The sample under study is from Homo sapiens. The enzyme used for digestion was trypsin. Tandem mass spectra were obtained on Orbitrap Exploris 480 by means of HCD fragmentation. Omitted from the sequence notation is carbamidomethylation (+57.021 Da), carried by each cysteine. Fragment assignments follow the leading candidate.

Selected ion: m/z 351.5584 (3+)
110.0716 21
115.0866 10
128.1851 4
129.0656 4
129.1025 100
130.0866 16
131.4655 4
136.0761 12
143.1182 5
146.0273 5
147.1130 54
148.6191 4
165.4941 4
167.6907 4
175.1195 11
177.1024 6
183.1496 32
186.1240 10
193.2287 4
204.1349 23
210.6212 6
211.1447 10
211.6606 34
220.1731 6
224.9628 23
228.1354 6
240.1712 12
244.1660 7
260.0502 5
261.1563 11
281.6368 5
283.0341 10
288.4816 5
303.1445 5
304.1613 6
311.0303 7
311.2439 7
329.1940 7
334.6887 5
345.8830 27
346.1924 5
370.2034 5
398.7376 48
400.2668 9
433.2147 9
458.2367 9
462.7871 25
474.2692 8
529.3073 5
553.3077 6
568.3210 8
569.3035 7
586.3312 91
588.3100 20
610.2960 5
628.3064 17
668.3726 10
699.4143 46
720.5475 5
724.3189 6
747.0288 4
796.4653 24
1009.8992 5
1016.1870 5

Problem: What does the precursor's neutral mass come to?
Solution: Using (m/z − 1.00728) × 3, the mass is 1051.653 Da.

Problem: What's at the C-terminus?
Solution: Lysine, K.

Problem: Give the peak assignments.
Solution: y1 +K = 147.1130; y2 +P = 244.1660; y3 +R = 400.2668; y4 +E = 529.3073; y5 +G = 586.3312; y6 +L = 699.4143; y7 +P = 796.4653; y7^2+ = 398.7376; y8^2+ +K = 462.7871; b2^2+ +KK = 129.1025; y1-17 = 130.0866; y5-18 = 568.3210; y5-17 = 569.3035; b2-17 = 240.1712; precursor-17^3+ = 345.8830; internal PL-28 = 183.1496; internal PL = 211.1447; internal PLGER = 553.3077

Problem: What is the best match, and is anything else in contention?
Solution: KKPLGERPK
Confidence in the match: 99%

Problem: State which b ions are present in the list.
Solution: b2.

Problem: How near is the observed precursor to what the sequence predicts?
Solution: The m/z calculates to 351.5573, so the error is +3.0 ppm.